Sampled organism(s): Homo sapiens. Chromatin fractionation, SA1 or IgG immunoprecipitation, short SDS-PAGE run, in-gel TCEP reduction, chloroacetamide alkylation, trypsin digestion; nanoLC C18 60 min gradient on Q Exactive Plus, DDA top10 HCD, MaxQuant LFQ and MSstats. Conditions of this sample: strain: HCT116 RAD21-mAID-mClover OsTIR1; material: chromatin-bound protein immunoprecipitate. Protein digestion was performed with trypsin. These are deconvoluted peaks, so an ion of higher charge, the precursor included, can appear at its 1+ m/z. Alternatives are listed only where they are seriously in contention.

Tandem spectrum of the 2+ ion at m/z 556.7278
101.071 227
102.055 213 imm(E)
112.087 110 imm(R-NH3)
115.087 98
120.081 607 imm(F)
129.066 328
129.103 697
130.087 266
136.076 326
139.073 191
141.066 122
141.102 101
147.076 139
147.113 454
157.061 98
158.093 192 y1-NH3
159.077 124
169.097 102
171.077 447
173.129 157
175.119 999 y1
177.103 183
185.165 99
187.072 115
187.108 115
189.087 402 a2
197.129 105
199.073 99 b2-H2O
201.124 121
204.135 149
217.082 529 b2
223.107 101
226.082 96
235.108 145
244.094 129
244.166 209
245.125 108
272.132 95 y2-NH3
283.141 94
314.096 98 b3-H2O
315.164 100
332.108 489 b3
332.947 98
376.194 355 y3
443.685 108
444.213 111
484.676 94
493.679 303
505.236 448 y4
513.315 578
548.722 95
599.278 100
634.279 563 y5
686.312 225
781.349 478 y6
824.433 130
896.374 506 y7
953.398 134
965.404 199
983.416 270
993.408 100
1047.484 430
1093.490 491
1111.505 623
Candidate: TDDFEESNR
Match probability: 99%
PTMs: none | Molecular formula: C44H65N13O21 | Calculated monoisotopic mass: 1111.4418 Da | Share of listed intensity explained: 39% | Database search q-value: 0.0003 | Protein match: Ferroxidase HEPHL1 (HEPHL1, Q6MZM0) | Residues: 958-966 | Organism: Homo sapiens | Observed mass: 1111.441 Da | Stretches of unproven order: T1-D2, S7-N8